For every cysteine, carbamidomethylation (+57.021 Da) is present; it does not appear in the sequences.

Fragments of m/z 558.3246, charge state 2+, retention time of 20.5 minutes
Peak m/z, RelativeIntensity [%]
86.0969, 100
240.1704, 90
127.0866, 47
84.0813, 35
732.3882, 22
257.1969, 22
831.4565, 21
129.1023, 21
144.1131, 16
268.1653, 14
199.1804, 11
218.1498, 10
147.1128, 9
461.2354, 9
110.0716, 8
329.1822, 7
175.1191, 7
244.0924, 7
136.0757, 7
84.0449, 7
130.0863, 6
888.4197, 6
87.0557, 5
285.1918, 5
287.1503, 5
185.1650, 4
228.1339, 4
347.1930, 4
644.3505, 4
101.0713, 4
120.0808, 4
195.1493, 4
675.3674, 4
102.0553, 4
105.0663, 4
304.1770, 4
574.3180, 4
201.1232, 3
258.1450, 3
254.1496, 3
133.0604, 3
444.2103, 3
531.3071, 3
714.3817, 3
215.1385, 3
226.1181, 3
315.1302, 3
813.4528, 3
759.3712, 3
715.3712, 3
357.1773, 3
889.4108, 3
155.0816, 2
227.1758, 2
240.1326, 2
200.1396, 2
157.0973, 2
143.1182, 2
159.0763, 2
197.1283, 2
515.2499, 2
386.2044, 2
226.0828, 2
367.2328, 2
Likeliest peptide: K(carb)IVGTLNEAK (more likely than not, 80%); else (carb)-KIVGTLNEAK (less likely, 10%)
The peaks do not settle the modification site.
Measured neutral mass: 1114.635 Da
Matched peaks, taking the likeliest candidate: 84.0449 [immonium E-H2O] | 84.0813 [immonium K-NH3] | 86.0969 [immonium L/I] | 87.0557 [immonium N] | 102.0553 [immonium E] | 129.1023 [y1-H2O+] | 130.0863 [y1-NH3+] | 144.1131 [a1+] | 147.1128 [y1+] | 157.0973 [internal VG] | 159.0763 [internal GT] | 197.1283 [internal TL-H2O] | 200.1396 [y2-H2O+] | 201.1232 [y2-NH3+] | 215.1385 [internal TL] | 218.1498 [y2+] | 226.0828 [internal NE-H2O] | 228.1339 [internal LN] | 240.1326 [internal VGT-H2O] | 244.0924 [internal NE] | 257.1969 [a2+] | 258.1450 [internal VGT] | 268.1653 [b2-NH3+] | 285.1918 [b2+] | 315.1302 [internal NEA] | 329.1822 [y3-H2O+] | 347.1930 [y3+] | 357.1773 [internal LNE] | 367.2328 [b3-NH3+] | 386.2044 [internal GTLN] | 444.2103 [y4-NH3+] | 461.2354 [y4+] | 574.3180 [y5+] | 675.3674 [y6+] | 714.3817 [y7-H2O+] | 732.3882 [y7+] | 813.4528 [y8-H2O+] | 831.4565 [y8+]

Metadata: The proteins had been digested by trypsin. The spectra were recorded with HCD fragmentation.